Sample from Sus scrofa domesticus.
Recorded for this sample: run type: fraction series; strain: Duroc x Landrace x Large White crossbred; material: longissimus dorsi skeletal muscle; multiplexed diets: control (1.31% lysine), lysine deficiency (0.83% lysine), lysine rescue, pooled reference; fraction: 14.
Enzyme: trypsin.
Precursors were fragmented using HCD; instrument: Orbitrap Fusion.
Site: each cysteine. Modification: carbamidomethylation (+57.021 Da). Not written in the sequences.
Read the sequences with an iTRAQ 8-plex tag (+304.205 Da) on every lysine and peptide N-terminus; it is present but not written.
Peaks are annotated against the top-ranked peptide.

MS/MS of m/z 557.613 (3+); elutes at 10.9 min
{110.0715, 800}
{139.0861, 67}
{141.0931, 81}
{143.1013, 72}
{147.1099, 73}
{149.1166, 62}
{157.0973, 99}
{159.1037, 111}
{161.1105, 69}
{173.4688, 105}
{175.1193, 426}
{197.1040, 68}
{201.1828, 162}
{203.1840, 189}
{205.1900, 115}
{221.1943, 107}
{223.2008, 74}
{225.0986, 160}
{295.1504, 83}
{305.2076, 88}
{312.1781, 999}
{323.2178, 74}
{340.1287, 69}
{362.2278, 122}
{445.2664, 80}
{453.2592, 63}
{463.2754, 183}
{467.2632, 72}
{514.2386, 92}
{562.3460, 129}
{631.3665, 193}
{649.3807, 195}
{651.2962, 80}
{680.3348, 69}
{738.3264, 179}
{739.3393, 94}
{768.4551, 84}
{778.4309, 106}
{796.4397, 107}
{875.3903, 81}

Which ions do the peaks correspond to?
[(175.1193, "y1 +R"), (312.1781, "y2 +H"), (514.2386, "y4 +SD"), (651.2962, "y5 +H"), (738.3264, "y6 +S"), (875.3903, "y7 +H"), (362.2278, "b1 +G"), (463.2754, "b2 +T"), (562.3460, "b3 +V"), (649.3807, "b4 +S"), (796.4397, "b5 +F"), (467.2632, "b6++ +H"), (680.3348, "b10++"), (295.1504, "y2-NH3"), (445.2664, "b2-H2O"), (631.3665, "b4-H2O"), (778.4309, "b5-H2O"), (768.4551, "a5"), (197.1040, "internal-HS-CO"), (225.0986, "internal-HS"), (110.0715, "imm. H")]

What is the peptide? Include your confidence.
GTVSFHSHSDHR
Assignment confidence: very high, 99%

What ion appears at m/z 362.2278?
The peak at m/z 362.2278 comes from b1, that is, the first residue (G), charge 1+.

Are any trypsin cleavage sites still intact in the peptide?
The peptide contains none.